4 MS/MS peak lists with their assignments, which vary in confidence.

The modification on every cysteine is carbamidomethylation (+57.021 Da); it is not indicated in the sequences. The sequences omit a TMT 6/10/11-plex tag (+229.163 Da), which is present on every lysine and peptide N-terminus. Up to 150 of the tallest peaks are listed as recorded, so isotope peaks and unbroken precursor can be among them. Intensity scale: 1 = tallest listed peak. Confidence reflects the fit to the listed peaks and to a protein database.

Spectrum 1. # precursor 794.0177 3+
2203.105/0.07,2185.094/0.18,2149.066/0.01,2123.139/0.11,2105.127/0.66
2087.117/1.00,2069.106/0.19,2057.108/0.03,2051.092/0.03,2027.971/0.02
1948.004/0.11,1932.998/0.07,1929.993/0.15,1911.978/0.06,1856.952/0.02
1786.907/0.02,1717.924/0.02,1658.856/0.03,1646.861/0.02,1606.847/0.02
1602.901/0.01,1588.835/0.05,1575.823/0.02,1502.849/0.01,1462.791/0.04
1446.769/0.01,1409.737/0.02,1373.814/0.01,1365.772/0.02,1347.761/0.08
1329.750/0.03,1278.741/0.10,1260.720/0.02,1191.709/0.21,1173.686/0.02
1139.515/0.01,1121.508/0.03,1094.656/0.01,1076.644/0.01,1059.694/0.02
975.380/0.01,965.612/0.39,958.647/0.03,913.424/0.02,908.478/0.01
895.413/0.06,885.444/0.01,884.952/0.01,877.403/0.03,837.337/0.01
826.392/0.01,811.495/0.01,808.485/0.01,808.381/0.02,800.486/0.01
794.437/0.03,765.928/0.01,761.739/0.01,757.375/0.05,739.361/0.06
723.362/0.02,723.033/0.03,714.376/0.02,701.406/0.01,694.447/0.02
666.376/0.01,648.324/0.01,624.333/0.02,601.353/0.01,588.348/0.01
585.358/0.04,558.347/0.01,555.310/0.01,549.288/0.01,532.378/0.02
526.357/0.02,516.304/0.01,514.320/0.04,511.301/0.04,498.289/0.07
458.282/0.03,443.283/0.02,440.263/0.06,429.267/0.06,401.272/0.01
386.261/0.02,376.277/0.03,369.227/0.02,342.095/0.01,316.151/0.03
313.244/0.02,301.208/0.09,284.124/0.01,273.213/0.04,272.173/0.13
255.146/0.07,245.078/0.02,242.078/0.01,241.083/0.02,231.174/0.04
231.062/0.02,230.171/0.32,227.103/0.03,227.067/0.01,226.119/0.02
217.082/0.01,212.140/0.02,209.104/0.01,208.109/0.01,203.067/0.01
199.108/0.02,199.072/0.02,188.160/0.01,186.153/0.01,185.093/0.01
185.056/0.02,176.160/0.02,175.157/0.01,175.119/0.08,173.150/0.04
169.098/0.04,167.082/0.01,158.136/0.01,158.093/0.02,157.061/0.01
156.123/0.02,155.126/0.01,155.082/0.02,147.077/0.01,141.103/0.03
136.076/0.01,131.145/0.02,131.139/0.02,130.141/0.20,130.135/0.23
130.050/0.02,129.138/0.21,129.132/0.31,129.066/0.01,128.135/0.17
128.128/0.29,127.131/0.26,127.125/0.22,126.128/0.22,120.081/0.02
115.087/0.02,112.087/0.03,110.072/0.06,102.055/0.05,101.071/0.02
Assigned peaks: 175.119 is y1+, 272.173 is y2+, 440.263 is y4+, 511.301 is y5+, 965.612 is y7+, 1094.656 is y8+, 1191.709 is y9+, 301.208 is b1+, 429.267 is b2+, 516.304 is b3+, 158.093 is y1-NH3+, 255.146 is y2-NH3+, 1076.644 is y8-H2O+, 1260.720 is y10-H3PO4+, 498.289 is b3-H2O+, 555.310 is b4-H2O+, 757.375 is b6-H3PO4+, 837.337 is b6-H2O+, 273.213 is a1+, 401.272 is a2+, 526.357 is int PKA, 694.447 is int PKAPA, 101.071 is immonium Q, 102.055 is immonium E, 112.087 is immonium R-NH3, 230.171 is whole tag, 126.128 is reporter, 127.125 is reporter, 127.131 is reporter, 128.128 is reporter, 128.135 is reporter, 129.132 is reporter, 129.138 is reporter, 130.135 is reporter, 130.141 is reporter, 131.139 is reporter, 131.145 is reporter, 231.174 is whole tag 13C
Sequence: AQSGS[+79.9663]DS[+79.9663]S[+79.9663]PEPKAPAPR
Chance of being right: 40%
Alternative assignments: AQS[+79.9663]GS[+79.9663]DS[+79.9663]SPEPKAPAPR (30%); AQS[+79.9663]GS[+79.9663]DSS[+79.9663]PEPKAPAPR (15%); AQS[+79.9663]GSDS[+79.9663]S[+79.9663]PEPKAPAPR (10%)
Localization is not certain.
From protein: Serine/arginine repetitive matrix protein 2 (SRRM2, Q9UQ35)

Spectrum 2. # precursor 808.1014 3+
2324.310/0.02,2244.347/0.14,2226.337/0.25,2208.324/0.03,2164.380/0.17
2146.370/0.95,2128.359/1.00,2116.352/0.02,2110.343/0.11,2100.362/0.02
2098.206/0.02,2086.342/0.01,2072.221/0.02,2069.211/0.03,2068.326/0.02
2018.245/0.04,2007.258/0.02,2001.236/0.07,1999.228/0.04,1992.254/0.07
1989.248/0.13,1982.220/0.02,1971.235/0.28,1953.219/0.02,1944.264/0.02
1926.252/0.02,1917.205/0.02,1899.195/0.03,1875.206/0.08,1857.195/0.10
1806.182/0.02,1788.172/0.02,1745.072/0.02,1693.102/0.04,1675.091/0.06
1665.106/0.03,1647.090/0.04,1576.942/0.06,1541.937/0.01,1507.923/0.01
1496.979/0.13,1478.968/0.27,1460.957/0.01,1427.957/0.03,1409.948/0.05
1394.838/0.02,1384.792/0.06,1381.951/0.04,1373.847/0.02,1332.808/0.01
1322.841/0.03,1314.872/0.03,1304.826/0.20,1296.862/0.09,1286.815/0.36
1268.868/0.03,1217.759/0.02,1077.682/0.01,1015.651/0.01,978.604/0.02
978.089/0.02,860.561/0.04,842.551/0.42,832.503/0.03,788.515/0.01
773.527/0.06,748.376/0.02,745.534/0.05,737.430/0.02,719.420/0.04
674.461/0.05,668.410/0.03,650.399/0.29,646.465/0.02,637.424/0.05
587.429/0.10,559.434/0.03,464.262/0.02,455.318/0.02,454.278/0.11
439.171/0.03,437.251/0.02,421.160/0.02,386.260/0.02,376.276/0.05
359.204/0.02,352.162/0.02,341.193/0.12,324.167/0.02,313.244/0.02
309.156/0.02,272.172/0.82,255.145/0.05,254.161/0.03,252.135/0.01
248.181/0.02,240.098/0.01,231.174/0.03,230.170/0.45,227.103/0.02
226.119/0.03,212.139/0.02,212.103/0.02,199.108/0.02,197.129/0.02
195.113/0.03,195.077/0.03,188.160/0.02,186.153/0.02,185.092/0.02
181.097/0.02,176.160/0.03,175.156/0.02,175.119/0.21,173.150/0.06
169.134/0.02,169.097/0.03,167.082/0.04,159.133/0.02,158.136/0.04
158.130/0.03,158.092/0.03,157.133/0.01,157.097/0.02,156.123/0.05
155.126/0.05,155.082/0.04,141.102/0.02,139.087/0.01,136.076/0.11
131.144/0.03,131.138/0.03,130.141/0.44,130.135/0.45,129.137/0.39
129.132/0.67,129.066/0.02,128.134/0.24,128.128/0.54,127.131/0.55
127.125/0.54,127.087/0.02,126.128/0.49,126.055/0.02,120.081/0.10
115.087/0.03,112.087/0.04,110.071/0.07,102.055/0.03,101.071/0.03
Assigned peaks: 175.119 is y1+, 272.172 is y2+, 439.171 is y3+, 748.376 is y6+, 587.429 is b1+, 674.461 is b2+, 773.527 is b3+, 1394.838 is b6+, 1507.923 is b7+, 158.092 is y1-NH3+, 254.161 is y2-H2O+, 255.145 is y2-NH3+, 341.193 is y3-H3PO4+, 421.160 is y3-H2O+, 454.278 is y4-H3PO4+, 650.399 is y6-H3PO4+, 1384.792 is y10-H3PO4+, 842.551 is b4-H3PO4+, 1296.862 is b6-H3PO4+, 1409.948 is b7-H3PO4+, 1576.942 is b8-H3PO4+, 559.434 is a1+, 646.465 is a2+, 745.534 is a3+, 112.087 is immonium R-NH3, 230.170 is whole tag, 126.128 is reporter, 127.125 is reporter, 127.131 is reporter, 128.128 is reporter, 128.134 is reporter, 129.132 is reporter, 129.137 is reporter, 130.135 is reporter, 130.141 is reporter, 131.138 is reporter, 131.144 is reporter, 231.174 is whole tag 13C
Sequence: KSVS[+79.9663]PKLS[+79.9663]PVIS[+79.9663]PR
Chance of being right: 98%
Error: +0.7 ppm | Matched intensity: 53%

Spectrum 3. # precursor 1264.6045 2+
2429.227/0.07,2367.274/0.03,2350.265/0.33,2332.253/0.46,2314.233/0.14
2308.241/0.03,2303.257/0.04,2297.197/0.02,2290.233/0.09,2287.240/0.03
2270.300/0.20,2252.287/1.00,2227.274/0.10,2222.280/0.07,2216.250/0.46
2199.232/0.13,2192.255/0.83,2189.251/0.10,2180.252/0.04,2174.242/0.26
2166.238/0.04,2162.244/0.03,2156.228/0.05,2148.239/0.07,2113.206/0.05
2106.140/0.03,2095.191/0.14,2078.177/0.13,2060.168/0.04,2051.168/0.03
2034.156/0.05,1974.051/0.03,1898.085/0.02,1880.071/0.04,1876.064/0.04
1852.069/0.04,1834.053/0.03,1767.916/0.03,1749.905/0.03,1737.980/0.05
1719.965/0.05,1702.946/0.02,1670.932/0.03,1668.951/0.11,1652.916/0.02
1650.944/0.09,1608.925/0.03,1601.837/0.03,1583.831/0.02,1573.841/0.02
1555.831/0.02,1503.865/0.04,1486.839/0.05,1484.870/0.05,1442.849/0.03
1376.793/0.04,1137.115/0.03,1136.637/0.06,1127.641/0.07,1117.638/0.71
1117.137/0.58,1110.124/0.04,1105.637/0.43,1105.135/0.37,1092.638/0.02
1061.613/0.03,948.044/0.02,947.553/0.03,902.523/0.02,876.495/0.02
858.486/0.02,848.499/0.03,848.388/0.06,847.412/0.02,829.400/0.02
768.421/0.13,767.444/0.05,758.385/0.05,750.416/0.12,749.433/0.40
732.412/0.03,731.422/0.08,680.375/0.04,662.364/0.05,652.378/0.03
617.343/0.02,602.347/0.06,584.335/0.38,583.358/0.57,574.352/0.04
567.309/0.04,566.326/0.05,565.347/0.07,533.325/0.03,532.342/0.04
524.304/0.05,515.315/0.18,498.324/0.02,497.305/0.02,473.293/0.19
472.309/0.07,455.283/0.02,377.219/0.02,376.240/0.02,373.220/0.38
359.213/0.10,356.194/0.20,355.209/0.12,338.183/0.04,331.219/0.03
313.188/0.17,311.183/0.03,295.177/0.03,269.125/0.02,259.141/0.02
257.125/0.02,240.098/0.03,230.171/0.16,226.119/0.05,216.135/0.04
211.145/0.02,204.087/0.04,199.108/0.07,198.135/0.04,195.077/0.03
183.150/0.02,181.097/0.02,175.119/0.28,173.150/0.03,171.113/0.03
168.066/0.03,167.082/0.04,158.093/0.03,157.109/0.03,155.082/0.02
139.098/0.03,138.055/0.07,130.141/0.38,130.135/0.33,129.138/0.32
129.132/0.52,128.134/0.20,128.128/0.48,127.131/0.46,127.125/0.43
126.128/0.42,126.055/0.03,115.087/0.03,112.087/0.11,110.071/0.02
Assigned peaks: none
Sequence: no confident match

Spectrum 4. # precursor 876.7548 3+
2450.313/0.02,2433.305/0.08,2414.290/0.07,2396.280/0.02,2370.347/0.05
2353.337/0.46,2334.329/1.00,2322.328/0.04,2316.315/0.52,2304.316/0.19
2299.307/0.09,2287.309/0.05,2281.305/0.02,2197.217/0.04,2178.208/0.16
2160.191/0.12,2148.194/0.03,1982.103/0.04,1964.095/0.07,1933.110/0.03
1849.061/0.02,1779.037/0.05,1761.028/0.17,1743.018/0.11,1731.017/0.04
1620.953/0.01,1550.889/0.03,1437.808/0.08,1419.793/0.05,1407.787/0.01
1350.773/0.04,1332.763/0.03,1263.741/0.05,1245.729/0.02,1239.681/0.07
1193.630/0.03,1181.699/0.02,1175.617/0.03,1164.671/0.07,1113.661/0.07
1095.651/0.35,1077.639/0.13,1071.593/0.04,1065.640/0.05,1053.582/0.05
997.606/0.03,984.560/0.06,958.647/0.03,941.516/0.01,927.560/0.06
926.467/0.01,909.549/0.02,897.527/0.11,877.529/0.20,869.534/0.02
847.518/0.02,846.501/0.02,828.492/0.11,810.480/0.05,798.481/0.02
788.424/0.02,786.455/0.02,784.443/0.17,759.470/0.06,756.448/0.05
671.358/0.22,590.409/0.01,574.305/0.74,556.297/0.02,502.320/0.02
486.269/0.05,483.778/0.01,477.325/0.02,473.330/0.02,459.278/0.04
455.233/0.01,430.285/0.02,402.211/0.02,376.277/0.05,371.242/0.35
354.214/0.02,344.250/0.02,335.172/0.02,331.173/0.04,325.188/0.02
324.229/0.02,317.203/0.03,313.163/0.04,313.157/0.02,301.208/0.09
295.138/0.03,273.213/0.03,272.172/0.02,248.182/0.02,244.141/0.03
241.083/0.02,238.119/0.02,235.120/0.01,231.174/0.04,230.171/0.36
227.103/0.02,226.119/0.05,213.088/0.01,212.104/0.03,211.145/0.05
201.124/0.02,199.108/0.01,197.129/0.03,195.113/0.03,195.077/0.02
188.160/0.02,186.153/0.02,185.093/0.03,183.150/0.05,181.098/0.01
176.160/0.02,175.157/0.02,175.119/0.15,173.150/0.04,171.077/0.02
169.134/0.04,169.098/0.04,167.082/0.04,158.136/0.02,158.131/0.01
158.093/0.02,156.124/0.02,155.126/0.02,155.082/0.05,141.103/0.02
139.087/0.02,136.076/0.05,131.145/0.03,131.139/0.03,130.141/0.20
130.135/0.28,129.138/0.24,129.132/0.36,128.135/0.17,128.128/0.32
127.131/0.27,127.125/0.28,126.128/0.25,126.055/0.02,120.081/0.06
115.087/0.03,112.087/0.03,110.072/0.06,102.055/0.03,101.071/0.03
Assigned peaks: 175.119 is y1+, 301.208 is b1+, 459.278 is b3+, 574.305 is b4+, 671.358 is b5+, 784.443 is b6+, 897.527 is b7+, 984.560 is b8+, 1071.593 is b9+, 158.093 is y1-NH3+, 244.141 is y2-H3PO4+, 331.173 is y3-H3PO4+, 402.211 is y4-H3PO4+, 759.470 is y5-H3PO4+, 926.467 is y6-H3PO4+, 1193.630 is y9-H3PO4+, 556.297 is b4-H2O+, 1053.582 is b9-H2O+, 1239.681 is b11-H3PO4+, 273.213 is a1+, 344.250 is a2+, 756.448 is a6+, 869.534 is a7+, 324.229 is int PLL, 112.087 is immonium R-NH3, 230.171 is whole tag, 126.128 is reporter, 127.125 is reporter, 127.131 is reporter, 128.128 is reporter, 128.135 is reporter, 129.132 is reporter, 129.138 is reporter, 130.135 is reporter, 130.141 is reporter, 131.139 is reporter, 131.145 is reporter, 231.174 is whole tag 13C
Sequence: AASDPLLSSVS[+79.9663]PAVS[+79.9663]KASS[+79.9663]R
Chance of being right: 80%
Alternative assignments: AASDPLLSSVS[+79.9663]PAVS[+79.9663]KAS[+79.9663]SR (10%)
Localization is not certain.
From protein: Transcription factor E3 (TFE3, P19532)

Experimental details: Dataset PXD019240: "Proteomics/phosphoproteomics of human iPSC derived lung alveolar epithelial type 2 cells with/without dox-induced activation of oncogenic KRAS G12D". Sample origin: Homo sapiens. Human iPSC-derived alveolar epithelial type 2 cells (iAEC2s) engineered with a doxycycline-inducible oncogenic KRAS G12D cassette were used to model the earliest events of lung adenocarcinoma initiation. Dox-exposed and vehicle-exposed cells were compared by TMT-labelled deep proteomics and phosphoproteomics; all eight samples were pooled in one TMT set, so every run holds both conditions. The peptides result from digestion with trypsin. MS used: Q Exactive HF-X. Fragment m/z values are singly charged equivalents where a charge could be assigned, and as recorded otherwise.